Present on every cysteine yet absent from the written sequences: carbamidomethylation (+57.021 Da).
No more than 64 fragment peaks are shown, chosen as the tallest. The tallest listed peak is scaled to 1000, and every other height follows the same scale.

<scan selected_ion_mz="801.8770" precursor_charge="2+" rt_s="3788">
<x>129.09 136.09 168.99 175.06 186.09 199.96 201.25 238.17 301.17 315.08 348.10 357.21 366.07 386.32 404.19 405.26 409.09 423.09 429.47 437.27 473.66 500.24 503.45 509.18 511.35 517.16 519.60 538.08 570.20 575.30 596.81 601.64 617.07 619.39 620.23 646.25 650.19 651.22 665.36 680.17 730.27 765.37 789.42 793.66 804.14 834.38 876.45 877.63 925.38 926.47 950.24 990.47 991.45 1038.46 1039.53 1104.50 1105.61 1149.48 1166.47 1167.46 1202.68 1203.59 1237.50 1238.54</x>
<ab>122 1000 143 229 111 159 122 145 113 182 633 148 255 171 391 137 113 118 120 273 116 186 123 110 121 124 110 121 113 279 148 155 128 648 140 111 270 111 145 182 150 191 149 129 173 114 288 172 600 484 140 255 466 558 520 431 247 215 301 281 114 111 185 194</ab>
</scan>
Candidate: DSYAQLCDFVGTVK
Est. probability: 99%
Molecular formula: C70H107N17O24S
Calculated mass: 1601.7396 Da
Explained intensity: 43%
Backbone bonds with an ion: 6 of 13
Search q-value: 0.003
Observed mass: 1601.739 Da
Fragment matches: 129.09 -> y(1)-H2O | 136.09 -> immonium Y | 175.06 -> a(2) | 348.10 -> b(3)-H2O | 366.07 -> b(3) | 404.19 -> y(4) | 405.26 -> y(4) M+1 | 409.09 -> a(4) | 619.39 -> y(11)++ | 650.19 -> y(6) or a(6) | 765.37 -> y(7) | 925.38 -> y(8) | 1038.46 -> y(9) | 1149.48 -> y(10)-NH3 | 1166.47 -> y(10) | 1167.46 -> y(10) M+1 | 1237.50 -> y(11) | 1238.54 -> b(11)-H2O

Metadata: Digestion of the proteins employed trypsin. Instrument: Orbitrap Fusion, HCD. Fragment tolerance: 0.5 m/z.